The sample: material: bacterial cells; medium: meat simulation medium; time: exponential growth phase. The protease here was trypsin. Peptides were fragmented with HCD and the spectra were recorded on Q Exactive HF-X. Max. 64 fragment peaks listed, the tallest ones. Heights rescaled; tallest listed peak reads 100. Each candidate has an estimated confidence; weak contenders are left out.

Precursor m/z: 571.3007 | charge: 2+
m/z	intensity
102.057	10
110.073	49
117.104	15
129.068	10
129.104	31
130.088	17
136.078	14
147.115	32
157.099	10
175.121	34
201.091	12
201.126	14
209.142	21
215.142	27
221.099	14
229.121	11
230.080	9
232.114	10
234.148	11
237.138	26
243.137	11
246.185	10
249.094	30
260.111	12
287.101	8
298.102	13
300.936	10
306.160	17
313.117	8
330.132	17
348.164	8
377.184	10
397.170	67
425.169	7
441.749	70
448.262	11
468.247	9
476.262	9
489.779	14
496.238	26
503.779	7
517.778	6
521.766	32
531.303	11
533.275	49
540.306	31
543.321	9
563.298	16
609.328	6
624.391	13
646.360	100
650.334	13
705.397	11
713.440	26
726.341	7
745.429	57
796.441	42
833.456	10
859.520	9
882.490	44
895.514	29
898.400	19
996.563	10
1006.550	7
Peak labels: 175.12 -> y1 +R; 377.18 -> y3 +SD; 533.28 -> y5 +GV; 646.36 -> y6 +I; 745.43 -> y7 +V; 882.49 -> y8 +H; 441.75 -> y8^2; 521.77 -> y9^2 +C[Carbamidomethyl]; 260.11 -> b2 +VC[Carbamidomethyl]; 397.17 -> b3 +H; 496.24 -> b4 +V; 609.33 -> b5 +I; 232.11 -> a2; 468.25 -> a4; 129.10 -> internal GV-CO; 157.10 -> internal GV; 209.14 -> internal HV-CO; 237.14 -> internal HV; 298.10 -> internal C[Carbamidomethyl]H; 110.07 -> imm(H)
ID: VC[Carbamidomethyl]HVIGVSDR (prob. 0.99)
Backbone bonds with an ion: 7 of 9; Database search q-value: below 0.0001; Observed mass: 1140.587 Da; Order not fixed by the main ion series: G6-V7, S8-D9